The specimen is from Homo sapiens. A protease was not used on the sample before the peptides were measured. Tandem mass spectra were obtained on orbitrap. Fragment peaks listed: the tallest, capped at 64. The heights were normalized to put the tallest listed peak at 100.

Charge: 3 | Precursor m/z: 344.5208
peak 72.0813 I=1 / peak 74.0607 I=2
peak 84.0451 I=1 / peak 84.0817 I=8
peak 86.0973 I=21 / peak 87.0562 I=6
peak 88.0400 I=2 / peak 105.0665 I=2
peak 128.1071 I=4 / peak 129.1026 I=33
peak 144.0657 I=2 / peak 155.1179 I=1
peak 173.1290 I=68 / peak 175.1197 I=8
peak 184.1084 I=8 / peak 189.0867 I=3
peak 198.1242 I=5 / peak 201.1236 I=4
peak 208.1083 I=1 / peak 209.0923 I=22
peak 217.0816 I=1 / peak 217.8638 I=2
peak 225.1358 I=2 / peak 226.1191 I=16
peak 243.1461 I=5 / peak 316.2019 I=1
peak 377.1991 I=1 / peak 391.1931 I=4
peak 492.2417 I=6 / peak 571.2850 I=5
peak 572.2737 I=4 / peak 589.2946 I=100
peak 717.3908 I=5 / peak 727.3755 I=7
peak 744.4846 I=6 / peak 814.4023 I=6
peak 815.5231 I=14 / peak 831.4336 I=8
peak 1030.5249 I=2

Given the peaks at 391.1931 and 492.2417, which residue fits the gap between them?
The spacing comes out at 101.0486. That corresponds to threonine (T), residue mass 101.0477.

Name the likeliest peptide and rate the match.
1) SINKPTSER | 0.99

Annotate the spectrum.
imm T at 74.0607, imm E-H2O at 84.0451, imm K-NH3 at 84.0817, imm L/I at 86.0973, imm N at 87.0562, a_2 at 173.1290, y_1 at 175.1197, int TS at 189.0867, b_2 at 201.1236, int SE at 217.0816, int NK at 243.1461, y_3 at 391.1931, y_4 at 492.2417, y_5-H2O at 571.2850, y_5-NH3 at 572.2737, y_5 at 589.2946, y_6 at 717.3908, y_7-NH3 at 814.4023, y_7 at 831.4336

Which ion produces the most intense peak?
mz=589.2946; ion=y_5; description=the last 5 residues (PTSER), charge 1+

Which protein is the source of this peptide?
Kinetochore protein NDC80 homolog (NDC80, O14777), residues 44 to 52.